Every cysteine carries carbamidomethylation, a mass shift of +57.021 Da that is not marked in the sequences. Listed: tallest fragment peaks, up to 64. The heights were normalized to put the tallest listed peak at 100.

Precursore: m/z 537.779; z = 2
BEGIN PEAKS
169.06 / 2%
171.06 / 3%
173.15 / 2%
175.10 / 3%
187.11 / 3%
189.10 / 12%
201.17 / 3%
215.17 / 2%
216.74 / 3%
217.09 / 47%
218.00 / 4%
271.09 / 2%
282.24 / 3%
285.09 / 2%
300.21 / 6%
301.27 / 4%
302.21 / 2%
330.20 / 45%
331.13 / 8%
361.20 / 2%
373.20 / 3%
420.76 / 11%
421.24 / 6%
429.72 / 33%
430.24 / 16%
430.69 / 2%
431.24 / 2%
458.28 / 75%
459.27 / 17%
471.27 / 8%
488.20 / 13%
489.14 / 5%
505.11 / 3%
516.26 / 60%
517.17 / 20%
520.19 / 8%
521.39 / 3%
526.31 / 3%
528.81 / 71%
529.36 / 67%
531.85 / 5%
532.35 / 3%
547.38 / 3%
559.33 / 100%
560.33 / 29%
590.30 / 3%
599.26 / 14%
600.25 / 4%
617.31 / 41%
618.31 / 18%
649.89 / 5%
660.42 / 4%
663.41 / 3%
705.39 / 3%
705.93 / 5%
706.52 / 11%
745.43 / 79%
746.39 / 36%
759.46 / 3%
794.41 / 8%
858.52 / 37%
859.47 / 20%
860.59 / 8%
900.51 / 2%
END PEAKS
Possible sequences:
- SELWTPSVR (prob. 99%)
Modified residues: none; Theoretical neutral mass: 1073.5506 Da; Explained intensity: 76%; Source protein: 4-hydroxy-3-methylbut-2-en-1-yl diphosphate synthase (ferredoxin), chloroplastic (AB1Y20_000361, A0AB34K8B9); Protein positions: 40-48; Species: Prymnesium parvum; Neutral mass: 1073.543 Da; Cleavage: one end was not made by the enzyme
Fragment assignments:
BEGIN PEAKS
169.06 / 2% unknown
171.06 / 3% unknown
173.15 / 2% unknown
175.10 / 3% y1
187.11 / 3% unknown
189.10 / 12% a2
201.17 / 3% unknown
215.17 / 2% unknown
216.74 / 3% unknown
217.09 / 47% b2
218.00 / 4% unknown
271.09 / 2% unknown
282.24 / 3% unknown
285.09 / 2% unknown
300.21 / 6% unknown
301.27 / 4% unknown
302.21 / 2% unknown
330.20 / 45% b3
331.13 / 8% unknown
361.20 / 2% y3
373.20 / 3% y6++
420.76 / 11% y7-H2O++
421.24 / 6% unknown
429.72 / 33% y7++
430.24 / 16% unknown
430.69 / 2% unknown
431.24 / 2% unknown
458.28 / 75% y4
459.27 / 17% y4 isotope
471.27 / 8% unknown
488.20 / 13% unknown
489.14 / 5% unknown
505.11 / 3% unknown
516.26 / 60% b4
517.17 / 20% b4 isotope
520.19 / 8% unknown
521.39 / 3% unknown
526.31 / 3% unknown
528.81 / 71% p-H2O++
529.36 / 67% unknown
531.85 / 5% unknown
532.35 / 3% unknown
547.38 / 3% unknown
559.33 / 100% y5
560.33 / 29% y5 isotope
590.30 / 3% unknown
599.26 / 14% b5-H2O
600.25 / 4% b5-H2O isotope
617.31 / 41% b5
618.31 / 18% b5 isotope
649.89 / 5% unknown
660.42 / 4% unknown
663.41 / 3% unknown
705.39 / 3% unknown
705.93 / 5% unknown
706.52 / 11% unknown
745.43 / 79% y6
746.39 / 36% y6 isotope
759.46 / 3% unknown
794.41 / 8% unknown
858.52 / 37% y7
859.47 / 20% y7 isotope
860.59 / 8% unknown
900.51 / 2% b8
END PEAKS

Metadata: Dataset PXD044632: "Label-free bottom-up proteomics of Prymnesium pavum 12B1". The sample material stems from Prymnesium parvum. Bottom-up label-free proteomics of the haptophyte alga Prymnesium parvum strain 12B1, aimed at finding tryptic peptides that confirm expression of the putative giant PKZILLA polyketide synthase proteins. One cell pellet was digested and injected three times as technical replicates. Experimental condition: strain: 12B1; material: lyophilized cell pellet; extract: tryptic peptides (urea/SDS lysate). Digestion of the proteins employed trypsin. Fragmentation was carried out by CID, with Orbitrap Fusion as the instrument. Fragments were measured at unit resolution, so match them within 0.5 m/z.